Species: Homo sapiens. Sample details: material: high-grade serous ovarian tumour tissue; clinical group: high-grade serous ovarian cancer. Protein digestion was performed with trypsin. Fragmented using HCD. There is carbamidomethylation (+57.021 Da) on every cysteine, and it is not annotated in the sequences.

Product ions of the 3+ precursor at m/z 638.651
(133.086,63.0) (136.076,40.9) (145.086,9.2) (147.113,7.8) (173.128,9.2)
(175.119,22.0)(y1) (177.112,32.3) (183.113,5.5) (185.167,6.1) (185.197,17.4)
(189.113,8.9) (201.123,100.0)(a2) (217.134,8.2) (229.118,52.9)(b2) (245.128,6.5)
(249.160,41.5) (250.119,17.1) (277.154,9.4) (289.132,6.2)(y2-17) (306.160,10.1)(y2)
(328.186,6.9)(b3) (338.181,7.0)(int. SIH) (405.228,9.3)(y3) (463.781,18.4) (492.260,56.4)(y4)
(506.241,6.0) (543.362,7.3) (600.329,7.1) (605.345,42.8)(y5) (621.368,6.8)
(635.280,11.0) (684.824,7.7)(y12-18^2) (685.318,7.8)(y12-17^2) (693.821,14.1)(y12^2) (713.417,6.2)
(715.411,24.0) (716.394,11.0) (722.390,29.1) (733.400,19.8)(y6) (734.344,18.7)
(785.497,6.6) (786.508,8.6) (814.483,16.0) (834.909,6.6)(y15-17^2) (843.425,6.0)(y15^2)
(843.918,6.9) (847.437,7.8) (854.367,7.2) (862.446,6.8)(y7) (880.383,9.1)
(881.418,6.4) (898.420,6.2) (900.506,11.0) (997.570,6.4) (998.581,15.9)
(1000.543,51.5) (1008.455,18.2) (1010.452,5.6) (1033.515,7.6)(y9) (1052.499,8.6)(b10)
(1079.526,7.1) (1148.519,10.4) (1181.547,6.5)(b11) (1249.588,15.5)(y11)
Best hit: DLVSIHTDGNEQLSVMR
Confidence: 70%
Lower-ranked matches: DLVTVHTDGNEQLSVMR (15%)
More than one peptide fits the precursor and some of the fragments.
Observed mass: 1912.931 Da